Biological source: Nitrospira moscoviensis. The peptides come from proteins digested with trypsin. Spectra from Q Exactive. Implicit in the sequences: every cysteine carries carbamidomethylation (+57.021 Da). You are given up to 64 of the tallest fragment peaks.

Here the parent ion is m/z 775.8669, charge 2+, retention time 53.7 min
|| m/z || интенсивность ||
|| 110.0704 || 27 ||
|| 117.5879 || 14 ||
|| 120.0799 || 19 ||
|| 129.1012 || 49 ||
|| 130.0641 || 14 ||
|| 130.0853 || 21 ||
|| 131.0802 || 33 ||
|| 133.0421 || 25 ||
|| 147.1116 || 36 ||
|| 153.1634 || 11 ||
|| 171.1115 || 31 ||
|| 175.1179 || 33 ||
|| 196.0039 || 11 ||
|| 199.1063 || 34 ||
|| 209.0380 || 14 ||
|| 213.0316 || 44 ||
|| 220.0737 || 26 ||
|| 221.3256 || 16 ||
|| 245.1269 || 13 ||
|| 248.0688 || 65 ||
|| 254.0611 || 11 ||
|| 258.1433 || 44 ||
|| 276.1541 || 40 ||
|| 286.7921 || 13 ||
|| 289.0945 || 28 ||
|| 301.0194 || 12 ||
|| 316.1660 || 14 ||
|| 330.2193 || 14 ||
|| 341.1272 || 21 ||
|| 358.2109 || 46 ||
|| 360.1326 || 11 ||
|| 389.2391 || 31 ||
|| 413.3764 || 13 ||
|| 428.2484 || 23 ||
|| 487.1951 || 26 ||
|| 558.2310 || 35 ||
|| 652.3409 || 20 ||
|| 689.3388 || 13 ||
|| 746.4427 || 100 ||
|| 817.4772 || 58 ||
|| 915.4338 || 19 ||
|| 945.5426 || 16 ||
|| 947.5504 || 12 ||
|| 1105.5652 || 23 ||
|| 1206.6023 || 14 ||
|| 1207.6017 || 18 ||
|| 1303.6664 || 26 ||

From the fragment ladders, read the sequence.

Precursor m/z 775.8669 at 2+ works out to 1549.719 Da neutral mass.

Take water plus a proton (19.018) as the start and read the y series from the C-terminus:
y1 147.1116: +128.0938 = K
y2 276.1541: +129.0425 = E
y3 389.2391: +113.0850 = L/I
y? 746.4427: +357.2036 = an unresolved gap
y? 817.4772: +71.0345 = A
y? 945.5426: +128.0654 = Q
y? 1105.5652: +160.0226 = C(+57.02)
y? 1206.6023: +101.0371 = T
y? 1303.6664: +97.0641 = P
Remaining mass between the last y ion and MH+: 247.06 = tentatively C(+57.02) + S, order unknown

Result: (247.06 Da)PTCQA(357.2036 Da)LEK, incomplete where a mass is shown. Leu and Ile weigh the same, so both are written L.

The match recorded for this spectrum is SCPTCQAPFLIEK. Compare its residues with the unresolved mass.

247.06: SC(+57.02), 247.063 by calculation
357.2036: PFL, 357.205 by calculation
Total: 1549.727 Da calculated, 1549.719 Da from the precursor.

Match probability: 0.99
Peaks accounted for:
ion	m/z
imm(F)	120.0799
y1-H2O	129.1012
y1-NH3	130.0853
imm(C(cam))	133.0421
y1	147.1116
int. PT-CO	171.1115
int. PT	199.1063
a2	220.0737
int. PF	245.1269
b2	248.0688
y2-H2O	258.1433
y2	276.1541
int. CQ	289.0945
int. APF	316.1660
int. PFL	358.2109
int. CQA	360.1326
y3	389.2391
int. PTCQ	487.1951
int. PTCQA	558.2310
y11++	652.3409
y6	746.4427
y7	817.4772
y8	945.5426
y9	1105.5652
y10	1206.6023
y10 isotope	1207.6017
y11	1303.6664